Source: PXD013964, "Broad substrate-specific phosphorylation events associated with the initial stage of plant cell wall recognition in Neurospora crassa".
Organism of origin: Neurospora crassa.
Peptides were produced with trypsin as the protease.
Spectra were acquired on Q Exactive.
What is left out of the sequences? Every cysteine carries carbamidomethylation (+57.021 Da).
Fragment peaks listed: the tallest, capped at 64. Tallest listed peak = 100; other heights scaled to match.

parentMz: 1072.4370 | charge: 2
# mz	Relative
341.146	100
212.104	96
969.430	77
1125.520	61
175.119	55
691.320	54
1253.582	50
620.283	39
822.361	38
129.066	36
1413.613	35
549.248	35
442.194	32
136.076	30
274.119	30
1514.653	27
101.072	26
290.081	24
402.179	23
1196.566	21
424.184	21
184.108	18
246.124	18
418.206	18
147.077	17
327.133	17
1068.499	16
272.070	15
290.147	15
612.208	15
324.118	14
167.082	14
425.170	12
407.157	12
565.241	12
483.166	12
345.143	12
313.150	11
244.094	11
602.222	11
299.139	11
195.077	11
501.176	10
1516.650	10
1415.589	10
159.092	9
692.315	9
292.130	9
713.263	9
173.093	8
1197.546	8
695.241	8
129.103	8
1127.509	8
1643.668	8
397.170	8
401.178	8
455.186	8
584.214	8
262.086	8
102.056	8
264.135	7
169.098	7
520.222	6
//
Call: ECPNETCGAGVFMAAMQDR (very high, 99%)
Elemental formula: C85H134N26O31S4
Explained intensity: 75%
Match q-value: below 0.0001
Protein: Ubiquitin-ribosomal protein eS31 fusion protein (ubi::crp-6, P14799)
Residues: 120-138
Observed mass: 2142.859 Da
Assignments: y1 = 175.119 | y2 = 290.147 | y3 = 418.206 | y4 = 549.248 | y5 = 620.283 | y6 = 691.320 | y7 = 822.361 | y8 = 969.430 | y9 = 1068.499 | y10 = 1125.520 | y11 = 1196.566 | y12 = 1253.582 | y13 = 1413.613 | y14 = 1514.653 | b2 = 290.081 | b4 = 501.176 | y3-NH3 = 401.178 | b2-H2O = 272.070 | b4-H2O = 483.166 | b5-H2O = 612.208 | b6-H2O = 713.263 | a1 = 102.056 | a2 = 262.086 | internal GA = 129.066 | internal PN-CO = 184.108 | internal PN = 212.104 | internal NE = 244.094 | internal NET-H2O = 327.133 | internal PNE = 341.146 | internal NET = 345.143 | internal AAMQ = 402.179 | internal PNET = 442.194 | internal PNETC = 602.222 | immonium Q = 101.072